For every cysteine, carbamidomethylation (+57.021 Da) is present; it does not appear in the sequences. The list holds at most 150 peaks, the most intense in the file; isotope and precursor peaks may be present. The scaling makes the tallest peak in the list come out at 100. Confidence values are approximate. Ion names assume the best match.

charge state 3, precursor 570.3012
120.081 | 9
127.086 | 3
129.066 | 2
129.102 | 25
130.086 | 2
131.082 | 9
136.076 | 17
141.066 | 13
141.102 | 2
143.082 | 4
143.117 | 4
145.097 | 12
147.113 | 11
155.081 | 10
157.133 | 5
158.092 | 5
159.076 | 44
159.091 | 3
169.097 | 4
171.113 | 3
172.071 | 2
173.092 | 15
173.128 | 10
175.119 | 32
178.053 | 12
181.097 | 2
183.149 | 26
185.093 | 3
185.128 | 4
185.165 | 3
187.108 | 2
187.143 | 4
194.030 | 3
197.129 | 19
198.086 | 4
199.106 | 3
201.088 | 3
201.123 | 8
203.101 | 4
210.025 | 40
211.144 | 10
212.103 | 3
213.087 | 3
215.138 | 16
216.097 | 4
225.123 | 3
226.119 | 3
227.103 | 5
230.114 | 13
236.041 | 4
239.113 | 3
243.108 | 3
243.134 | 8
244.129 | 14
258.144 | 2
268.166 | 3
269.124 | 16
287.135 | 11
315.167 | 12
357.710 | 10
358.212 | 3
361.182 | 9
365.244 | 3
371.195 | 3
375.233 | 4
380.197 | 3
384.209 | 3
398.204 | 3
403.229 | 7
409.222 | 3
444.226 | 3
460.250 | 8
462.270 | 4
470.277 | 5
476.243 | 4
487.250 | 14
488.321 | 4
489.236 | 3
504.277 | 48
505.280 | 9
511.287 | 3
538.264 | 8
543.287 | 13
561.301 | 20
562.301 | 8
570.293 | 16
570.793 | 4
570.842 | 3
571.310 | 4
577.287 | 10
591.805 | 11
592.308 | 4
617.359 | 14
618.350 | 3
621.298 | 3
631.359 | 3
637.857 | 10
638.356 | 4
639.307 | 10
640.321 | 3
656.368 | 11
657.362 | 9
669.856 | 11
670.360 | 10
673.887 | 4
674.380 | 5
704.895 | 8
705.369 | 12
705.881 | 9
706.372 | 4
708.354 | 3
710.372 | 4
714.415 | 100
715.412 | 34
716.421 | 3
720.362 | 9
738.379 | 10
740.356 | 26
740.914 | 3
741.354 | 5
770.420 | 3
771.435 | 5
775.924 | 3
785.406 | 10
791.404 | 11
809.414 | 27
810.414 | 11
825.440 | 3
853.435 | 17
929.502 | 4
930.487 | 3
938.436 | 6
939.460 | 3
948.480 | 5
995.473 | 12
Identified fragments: none made
Proposed sequence: unidentified
Precursor neutral mass: 1707.882 Da

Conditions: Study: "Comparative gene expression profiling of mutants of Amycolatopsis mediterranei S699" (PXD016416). Source organism: Amycolatopsis mediterranei S699. Enzymatic digestion was performed using trypsin. Tandem mass spectra were obtained on Q Exactive.